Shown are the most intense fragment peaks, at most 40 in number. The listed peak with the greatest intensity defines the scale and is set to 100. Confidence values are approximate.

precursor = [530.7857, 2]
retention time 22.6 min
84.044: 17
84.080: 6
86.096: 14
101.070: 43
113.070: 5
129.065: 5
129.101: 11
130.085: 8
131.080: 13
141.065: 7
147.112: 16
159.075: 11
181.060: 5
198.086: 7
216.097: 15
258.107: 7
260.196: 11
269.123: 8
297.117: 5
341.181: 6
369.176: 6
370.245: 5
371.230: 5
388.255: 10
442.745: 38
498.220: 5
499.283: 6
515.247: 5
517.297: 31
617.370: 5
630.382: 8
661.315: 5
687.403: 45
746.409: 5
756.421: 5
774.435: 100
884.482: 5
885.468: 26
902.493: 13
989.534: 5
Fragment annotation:
147.112	y1 +K
260.196	y2 +L
388.255	y3 +Q
517.297	y4 +E
630.382	y5 +L
687.403	y6 +G
774.435	y7 +S
902.493	y8 +Q
989.534	y9 +S
159.075	b2 +AS
129.101	y1-H2O
130.085	y1-NH3
370.245	y3-H2O
371.230	y3-NH3
499.283	y4-H2O
756.421	y7-H2O
884.482	y8-H2O
885.468	y8-NH3
442.745	y8-H2O(2+)
141.065	b2-H2O
269.123	b3-H2O
131.080	a2
198.086	SQ-H2O internal
216.097	SQ internal
258.107	EQ internal
84.044	E-H2O immonium
84.080	K-NH3 immonium
86.096	L/I immonium
101.070	Q immonium
Match: ASQSGLEQLK 99%
PTMs: none; Precursor error: +0.8 ppm; Neutral mass: 1059.557 Da; Order not shown by the fragments: none

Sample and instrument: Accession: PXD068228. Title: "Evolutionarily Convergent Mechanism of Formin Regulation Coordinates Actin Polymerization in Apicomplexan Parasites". The sample was taken from Toxoplasma gondii ME49. Recorded for this sample: strain: ME49; extract: in-gel tryptic digest. The proteins were cleaved with trypsin. Mass spectrometer used: Orbitrap Eclipse.